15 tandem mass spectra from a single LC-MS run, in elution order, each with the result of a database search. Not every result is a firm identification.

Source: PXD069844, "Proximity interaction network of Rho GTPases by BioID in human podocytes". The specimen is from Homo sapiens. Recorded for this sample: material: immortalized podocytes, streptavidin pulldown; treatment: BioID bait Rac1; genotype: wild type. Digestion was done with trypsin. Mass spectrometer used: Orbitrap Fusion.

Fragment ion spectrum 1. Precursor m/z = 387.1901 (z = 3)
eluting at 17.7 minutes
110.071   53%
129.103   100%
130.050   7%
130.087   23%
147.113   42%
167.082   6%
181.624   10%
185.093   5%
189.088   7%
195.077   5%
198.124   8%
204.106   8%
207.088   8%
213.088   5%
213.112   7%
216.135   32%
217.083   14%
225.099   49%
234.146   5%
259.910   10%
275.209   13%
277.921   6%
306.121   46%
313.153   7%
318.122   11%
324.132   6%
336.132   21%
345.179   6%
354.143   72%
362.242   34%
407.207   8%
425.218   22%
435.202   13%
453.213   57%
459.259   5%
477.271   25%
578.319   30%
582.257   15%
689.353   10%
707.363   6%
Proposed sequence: HSEVETDSKK - 99%
Annotated peaks:
immonium H	110.07
y1-H2O	129.10
y1-NH3	130.09
y1	147.11
y3^2	181.62
internal-SE-CO	189.09
internal-SK-H2O	198.12
b2-H2O	207.09
internal-SK	216.14
internal-SE	217.08
b2	225.10
y2	275.21
b3-H2O	336.13
y6-H2O^2	345.18
b3	354.14
y3	362.24
a4	425.22
b4-H2O	435.20
b4	453.21
y4-H2O	459.26
y4	477.27
y5	578.32
b5	582.26
y6-H2O	689.35
y6	707.36

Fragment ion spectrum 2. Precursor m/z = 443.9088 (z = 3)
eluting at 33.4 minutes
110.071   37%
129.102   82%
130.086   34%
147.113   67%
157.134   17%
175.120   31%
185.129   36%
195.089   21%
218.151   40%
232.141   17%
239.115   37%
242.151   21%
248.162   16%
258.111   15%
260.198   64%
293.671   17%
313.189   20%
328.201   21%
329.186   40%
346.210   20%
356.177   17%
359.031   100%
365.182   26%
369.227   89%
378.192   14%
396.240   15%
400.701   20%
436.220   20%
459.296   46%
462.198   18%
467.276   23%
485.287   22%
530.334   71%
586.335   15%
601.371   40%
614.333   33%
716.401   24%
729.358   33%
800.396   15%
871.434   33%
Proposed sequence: RKAEEDAALQAK - 99%
Annotated peaks:
y1-H2O	129.10
y1-NH3	130.09
y1	147.11
internal-AL-CO	157.13
internal-AL	185.13
y2	218.15
internal-LQ	242.15
internal-DAA	258.11
internal-ALQ	313.19
y3-H2O	328.20
y3-NH3	329.19
y3	346.21
b6-H2O^2	356.18
b6^2	365.18
b7^2	400.70
b8^2	436.22
y4	459.30
b4-H2O	467.28
b4	485.29
y5	530.33
a5	586.34
y6	601.37
b5	614.33
y7	716.40
b6	729.36
b7	800.40
b8	871.43

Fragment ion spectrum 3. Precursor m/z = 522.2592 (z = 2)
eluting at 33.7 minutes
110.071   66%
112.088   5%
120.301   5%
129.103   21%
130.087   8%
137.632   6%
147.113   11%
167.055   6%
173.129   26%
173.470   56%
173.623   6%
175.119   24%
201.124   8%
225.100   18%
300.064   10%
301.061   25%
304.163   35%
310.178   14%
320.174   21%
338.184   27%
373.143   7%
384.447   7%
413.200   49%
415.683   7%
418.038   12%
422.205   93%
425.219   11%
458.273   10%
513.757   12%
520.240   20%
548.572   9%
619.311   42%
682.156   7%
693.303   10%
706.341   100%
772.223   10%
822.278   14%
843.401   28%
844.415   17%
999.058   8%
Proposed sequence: SLHSVSEER - 99%
Annotated peaks:
immonium H	110.07
immonium R-NH3	112.09
a2	173.13
y1	175.12
b2	201.12
internal-HS	225.10
y2	304.16
b3-H2O	320.17
b3	338.18
y7-H2O^2	413.20
y7^2	422.21
b4	425.22
y4	520.24
y5	619.31
y6	706.34
y7	843.40

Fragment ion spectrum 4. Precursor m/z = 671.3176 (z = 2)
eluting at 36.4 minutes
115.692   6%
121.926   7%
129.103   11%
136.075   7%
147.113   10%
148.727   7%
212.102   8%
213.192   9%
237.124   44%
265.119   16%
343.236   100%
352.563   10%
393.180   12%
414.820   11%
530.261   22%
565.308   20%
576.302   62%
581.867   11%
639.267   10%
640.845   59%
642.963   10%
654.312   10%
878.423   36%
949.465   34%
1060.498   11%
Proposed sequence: TYQASSQPGSTSK - 90%
Annotated peaks:
y1-H2O	129.10
immonium Y	136.08
y1	147.11
a2	237.12
b2	265.12
b3	393.18
y11-H2O^2	530.26
y6	576.30
y9	878.42
y10	949.47
y11-NH3	1060.50

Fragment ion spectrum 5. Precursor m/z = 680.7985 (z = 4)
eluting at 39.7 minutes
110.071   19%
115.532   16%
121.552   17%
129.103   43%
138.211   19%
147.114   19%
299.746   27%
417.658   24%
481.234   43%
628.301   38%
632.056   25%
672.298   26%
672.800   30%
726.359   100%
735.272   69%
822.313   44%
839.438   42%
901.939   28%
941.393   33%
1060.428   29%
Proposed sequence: KSDGAC[+58.0055]DSPSSDKENSSQIAQDHQK - 60%; else another sequence or form - 40%
Annotated peaks:
immonium H	110.07
y1-H2O	129.10
y1	147.11
y11^2	628.30
y6	726.36
b7	735.27
b8	822.31
y7	839.44
b18^2	941.39

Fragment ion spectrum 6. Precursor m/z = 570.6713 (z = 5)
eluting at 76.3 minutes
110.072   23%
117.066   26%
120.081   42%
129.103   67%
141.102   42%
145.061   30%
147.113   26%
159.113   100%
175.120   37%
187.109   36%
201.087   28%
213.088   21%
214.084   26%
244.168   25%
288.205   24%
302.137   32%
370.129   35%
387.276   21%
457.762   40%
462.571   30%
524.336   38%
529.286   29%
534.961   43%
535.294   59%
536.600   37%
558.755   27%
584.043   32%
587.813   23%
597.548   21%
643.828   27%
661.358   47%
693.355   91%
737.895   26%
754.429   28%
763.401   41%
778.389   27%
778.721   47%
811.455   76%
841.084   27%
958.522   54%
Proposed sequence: GSSVDAPPRPC[+58.0055]HTTPDSQFGTEHVLR - 90%
Annotated peaks:
immonium H	110.07
a2	117.07
immonium F	120.08
b2	145.06
y1	175.12
b3-H2O	214.08
y2	288.21
internal-SVD	302.14
y3	387.28
y12^3	462.57
y4	524.34
y12^2	693.36
y6	754.43
y20^3	778.39
y20^3 isotope	778.72
y7	811.46
y8	958.52

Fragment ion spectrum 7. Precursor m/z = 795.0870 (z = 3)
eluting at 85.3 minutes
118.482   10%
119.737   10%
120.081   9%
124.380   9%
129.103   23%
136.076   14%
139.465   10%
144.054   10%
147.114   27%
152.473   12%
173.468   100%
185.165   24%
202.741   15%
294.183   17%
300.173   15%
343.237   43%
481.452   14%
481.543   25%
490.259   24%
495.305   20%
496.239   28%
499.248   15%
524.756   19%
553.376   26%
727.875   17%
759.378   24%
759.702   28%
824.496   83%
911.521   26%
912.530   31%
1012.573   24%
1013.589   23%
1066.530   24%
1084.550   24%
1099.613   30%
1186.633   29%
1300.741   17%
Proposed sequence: GRPALASQESSLSSTSPSSPLPVK - 90%
Annotated peaks:
y1-H2O	129.10
y1	147.11
y3	343.24
b10-H2O^2	490.26
b5	495.31
b10^2	499.25
y5	553.38
b15-H2O^2	727.88
y8	824.50
y9	911.52
y10	1012.57
b11-H2O	1066.53
b11	1084.55
y11	1099.61
y12	1186.63

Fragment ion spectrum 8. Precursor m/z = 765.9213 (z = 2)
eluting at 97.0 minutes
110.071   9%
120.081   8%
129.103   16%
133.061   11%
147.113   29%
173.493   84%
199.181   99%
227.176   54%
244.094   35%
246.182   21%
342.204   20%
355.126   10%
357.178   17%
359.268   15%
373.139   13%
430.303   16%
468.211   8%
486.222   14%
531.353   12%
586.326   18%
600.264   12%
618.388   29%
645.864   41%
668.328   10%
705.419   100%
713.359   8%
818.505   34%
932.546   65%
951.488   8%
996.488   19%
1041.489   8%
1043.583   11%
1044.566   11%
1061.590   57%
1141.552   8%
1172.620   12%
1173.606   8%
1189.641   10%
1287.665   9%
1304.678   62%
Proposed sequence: ILDQENLSSTALVK - 99%
Annotated peaks:
y1-H2O	129.10
y1	147.11
a2	199.18
b2	227.18
internal-DQ	244.09
y2	246.18
b3	342.20
internal-DQE-H2O	355.13
internal-LDQ	357.18
y3	359.27
internal-DQE	373.14
y4	430.30
internal-LDQE	486.22
y5	531.35
y11-H2O^2	586.33
y6	618.39
y7	705.42
b6	713.36
y8	818.51
y9	932.55
y10-H2O	1043.58
y10-NH3	1044.57
y10	1061.59
y11-NH3	1172.62
y11	1189.64
y12-NH3	1287.67
y12	1304.68

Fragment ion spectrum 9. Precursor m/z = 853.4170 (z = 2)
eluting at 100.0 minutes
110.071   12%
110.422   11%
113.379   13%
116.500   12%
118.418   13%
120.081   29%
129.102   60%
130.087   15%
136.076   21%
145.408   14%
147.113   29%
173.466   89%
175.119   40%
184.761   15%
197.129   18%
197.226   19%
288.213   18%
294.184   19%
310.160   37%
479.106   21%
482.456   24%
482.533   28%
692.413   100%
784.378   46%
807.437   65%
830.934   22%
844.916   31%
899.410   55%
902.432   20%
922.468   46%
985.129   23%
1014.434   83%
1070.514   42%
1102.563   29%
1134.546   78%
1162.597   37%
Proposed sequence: GNPFRPDDDGIFVTR - 90%
Annotated peaks:
immonium F	120.08
y1	175.12
y6	692.41
b7	784.38
y7	807.44
parent-NH3^2	844.92
b8	899.41
y8	922.47
b9	1014.43
y10	1134.55

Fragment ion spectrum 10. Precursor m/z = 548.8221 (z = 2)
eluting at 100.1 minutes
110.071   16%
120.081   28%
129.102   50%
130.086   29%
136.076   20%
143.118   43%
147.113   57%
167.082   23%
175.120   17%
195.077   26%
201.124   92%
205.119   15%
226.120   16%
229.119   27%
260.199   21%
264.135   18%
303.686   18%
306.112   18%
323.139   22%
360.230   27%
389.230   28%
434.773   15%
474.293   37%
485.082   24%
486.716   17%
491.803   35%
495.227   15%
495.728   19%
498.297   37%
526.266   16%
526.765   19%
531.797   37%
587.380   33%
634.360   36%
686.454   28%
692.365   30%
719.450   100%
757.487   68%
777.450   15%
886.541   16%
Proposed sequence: NPQAVLDVLK - 99%
Annotated peaks:
y1-H2O	129.10
y1-NH3	130.09
y1	147.11
b2-NH3	195.08
y2	260.20
b3-NH3	323.14
y4	474.29
y9^2	491.80
y5	587.38
y6	686.45
y7	757.49

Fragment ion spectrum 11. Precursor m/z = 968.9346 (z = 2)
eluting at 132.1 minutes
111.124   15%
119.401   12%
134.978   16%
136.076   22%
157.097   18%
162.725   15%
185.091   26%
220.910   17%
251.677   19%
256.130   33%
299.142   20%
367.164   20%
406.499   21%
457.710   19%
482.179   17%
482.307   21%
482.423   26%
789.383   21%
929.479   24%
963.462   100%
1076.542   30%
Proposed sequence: SPAESC[+58.0055]DLLGDIQTC[+58.0055]IR - 90%
Annotated peaks:
a2	157.10
b2	185.09
b3	256.13
b4-H2O	367.16
y8	963.46
y9	1076.54

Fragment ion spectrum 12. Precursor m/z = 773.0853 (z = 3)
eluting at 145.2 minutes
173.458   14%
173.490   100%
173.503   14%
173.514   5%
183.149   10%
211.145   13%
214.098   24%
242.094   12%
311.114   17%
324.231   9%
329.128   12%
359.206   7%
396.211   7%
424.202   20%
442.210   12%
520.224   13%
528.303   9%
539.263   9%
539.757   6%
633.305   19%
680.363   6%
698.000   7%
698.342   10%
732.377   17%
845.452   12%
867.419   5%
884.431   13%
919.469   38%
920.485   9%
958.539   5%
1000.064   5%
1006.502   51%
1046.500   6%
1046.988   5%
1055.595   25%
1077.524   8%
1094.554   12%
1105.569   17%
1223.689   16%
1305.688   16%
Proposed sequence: EHAFQITGPLPAPLLVLC[+58.0055]PSR - 90%
Annotated peaks:
internal-PLL	324.23
y3	359.21
y4	520.22
y9^2	528.30
y5	633.31
b13^2	680.36
y6	732.38
y7	845.45
b8	884.43
y8	958.54
y9	1055.60
b10	1094.55
y11	1223.69

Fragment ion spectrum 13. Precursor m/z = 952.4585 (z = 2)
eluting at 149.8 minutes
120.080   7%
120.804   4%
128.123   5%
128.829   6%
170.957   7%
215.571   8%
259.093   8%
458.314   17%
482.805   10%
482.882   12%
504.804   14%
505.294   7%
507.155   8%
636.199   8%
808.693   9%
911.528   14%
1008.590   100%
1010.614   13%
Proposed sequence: EEC[+58.0055]SFELPPGALDGLLR - 90%
Annotated peaks:
immonium F	120.08
b2	259.09
y4	458.31
y10^2	504.80
b5-H2O	636.20
y9	911.53
y10	1008.59

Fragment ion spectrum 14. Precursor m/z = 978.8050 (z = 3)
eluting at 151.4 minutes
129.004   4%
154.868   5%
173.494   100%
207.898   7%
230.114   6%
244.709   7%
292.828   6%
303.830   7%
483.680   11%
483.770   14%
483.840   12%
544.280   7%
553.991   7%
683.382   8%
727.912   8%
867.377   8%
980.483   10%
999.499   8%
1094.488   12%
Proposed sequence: TQSNLPTSLEGLSNLADVDLSC[+58.0055]NDLTR - 60%; else another sequence or form - 40%
Annotated peaks:
b2	230.11
b5	544.28
y9	1094.49

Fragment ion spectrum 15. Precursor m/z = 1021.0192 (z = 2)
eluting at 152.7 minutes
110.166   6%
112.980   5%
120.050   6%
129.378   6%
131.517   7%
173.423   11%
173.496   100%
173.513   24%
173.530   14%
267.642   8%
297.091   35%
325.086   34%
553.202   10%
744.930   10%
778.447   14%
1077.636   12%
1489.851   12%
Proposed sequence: C[+58.0055]YLDPSLNSLVYQNILK - 90%
Annotated peaks:
a2	297.09
b2	325.09
b4	553.20
y13^2	744.93
y6	778.45
y9	1077.64